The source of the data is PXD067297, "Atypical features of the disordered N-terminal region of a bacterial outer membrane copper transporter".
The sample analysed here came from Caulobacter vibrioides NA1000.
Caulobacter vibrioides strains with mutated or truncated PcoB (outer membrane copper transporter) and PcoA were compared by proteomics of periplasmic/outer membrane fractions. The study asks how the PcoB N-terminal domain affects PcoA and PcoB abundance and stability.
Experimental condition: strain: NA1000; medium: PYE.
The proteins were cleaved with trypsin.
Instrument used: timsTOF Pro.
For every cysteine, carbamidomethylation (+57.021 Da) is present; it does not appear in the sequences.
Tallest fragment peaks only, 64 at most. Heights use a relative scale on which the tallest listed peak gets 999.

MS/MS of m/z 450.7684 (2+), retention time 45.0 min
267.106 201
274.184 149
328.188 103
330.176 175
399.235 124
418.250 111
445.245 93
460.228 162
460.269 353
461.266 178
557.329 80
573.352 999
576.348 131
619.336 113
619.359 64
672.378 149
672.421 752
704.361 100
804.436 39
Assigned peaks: 460.269 = y3; 573.352 = y4; 672.421 = y5; 328.188 = b3
Best candidate: DLVLWVR
Certainty: 99%
Mods: none
Molecular formula: C43H69N11O10
Intensity explained: 54%
Backbone bonds with an ion: 3 of 6
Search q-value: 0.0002
From protein: Acetyl-coenzyme A synthetase (acsA, Q9A2I0)
Protein's organism: Caulobacter vibrioides
Measured neutral mass: 899.522 Da